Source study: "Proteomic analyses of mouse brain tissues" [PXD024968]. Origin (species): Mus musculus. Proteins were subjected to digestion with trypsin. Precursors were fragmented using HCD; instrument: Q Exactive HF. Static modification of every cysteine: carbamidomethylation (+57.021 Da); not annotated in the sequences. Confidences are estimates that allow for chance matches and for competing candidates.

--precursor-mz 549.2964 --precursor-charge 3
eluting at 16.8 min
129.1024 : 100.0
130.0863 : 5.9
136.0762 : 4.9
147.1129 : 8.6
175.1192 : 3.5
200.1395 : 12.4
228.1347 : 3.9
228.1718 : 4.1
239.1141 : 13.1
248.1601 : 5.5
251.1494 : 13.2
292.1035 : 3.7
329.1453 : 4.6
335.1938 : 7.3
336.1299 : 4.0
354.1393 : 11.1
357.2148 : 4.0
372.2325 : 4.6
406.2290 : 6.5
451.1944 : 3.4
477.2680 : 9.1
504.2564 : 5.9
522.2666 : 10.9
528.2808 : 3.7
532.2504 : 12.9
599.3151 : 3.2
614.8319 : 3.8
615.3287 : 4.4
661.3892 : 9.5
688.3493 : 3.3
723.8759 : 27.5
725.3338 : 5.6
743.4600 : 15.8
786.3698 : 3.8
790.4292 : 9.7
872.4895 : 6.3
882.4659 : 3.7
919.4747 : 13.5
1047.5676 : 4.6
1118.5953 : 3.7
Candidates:
- AKAEQAKEEIAAASTK: 99%
Matched intensity: 64% | Bond coverage: 12 of 15 | Protein match: Triadin (Trdn, E9Q9K5) | Protein's organism: Mus musculus | Precursor neutral mass: 1644.867 Da | Stretches of unproven order: A1-K2, E4-Q5, I10-A11
Ions assigned: 129.1024 y1-H2O | 723.8759 y14²⁺ | 919.4747 y9 | 200.1395 b2 | 790.4292 y8 | 661.3892 y7 | 477.2680 y5 | 147.1129 y1 | 335.1938 y3 | 406.2290 y4 | 130.0863 y1-NH3 | 248.1601 y2 | 1047.5676 y10 | 329.1453 internal AEQ | 615.3287 y12-NH3²⁺ | 614.8319 y12-H2O²⁺ | 528.2808 b5 | 1118.5953 y11 | 688.3493 y13²⁺ | 599.3151 b6